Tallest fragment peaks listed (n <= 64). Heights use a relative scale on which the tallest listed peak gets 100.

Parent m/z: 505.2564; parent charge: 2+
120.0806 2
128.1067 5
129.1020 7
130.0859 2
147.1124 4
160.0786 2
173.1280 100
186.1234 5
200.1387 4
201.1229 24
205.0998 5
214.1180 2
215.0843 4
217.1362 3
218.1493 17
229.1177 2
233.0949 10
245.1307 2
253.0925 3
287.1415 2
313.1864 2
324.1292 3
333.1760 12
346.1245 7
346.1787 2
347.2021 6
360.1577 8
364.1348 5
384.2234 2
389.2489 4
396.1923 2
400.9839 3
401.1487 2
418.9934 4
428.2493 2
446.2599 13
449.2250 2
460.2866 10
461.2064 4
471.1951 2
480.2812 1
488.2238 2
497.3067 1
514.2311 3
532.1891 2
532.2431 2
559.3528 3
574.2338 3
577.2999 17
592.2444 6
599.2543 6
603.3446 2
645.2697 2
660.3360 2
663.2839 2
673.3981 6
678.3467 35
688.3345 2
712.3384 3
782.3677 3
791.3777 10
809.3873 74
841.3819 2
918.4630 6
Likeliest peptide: SIMTMLDAK (high, 99%)
Modifications: none; Precursor mass error: -0.1 ppm; Explained intensity: 76%; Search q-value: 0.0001
Ion assignments: a2 = 173.1280, y7 = 809.3873, y6 = 678.3467, b2 = 201.1229, y5 = 577.2999, y2 = 218.1493, y4 = 446.2599, y3 = 333.1760, internal MT = 233.0949, y7-H2O = 791.3777, internal MLD = 360.1577, internal MTM-H2O = 346.1245, y1-H2O = 129.1020, internal MT-CO = 205.0998, internal MTM = 364.1348, internal MT-H2O = 215.0843, y2-H2O = 200.1387, y1 = 147.1124, internal TMLD = 461.2064, internal IM-CO = 217.1362, y7-H2O++ = 396.1923, internal IMT = 346.1787, y6-H2O = 660.3360, y4-H2O = 428.2493, y1-NH3 = 130.0859, internal LD = 229.1177, internal IM = 245.1307

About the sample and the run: Sample organism: Staphylococcus aureus. Protease for the digest: trypsin. The measurements were made on Q Exactive.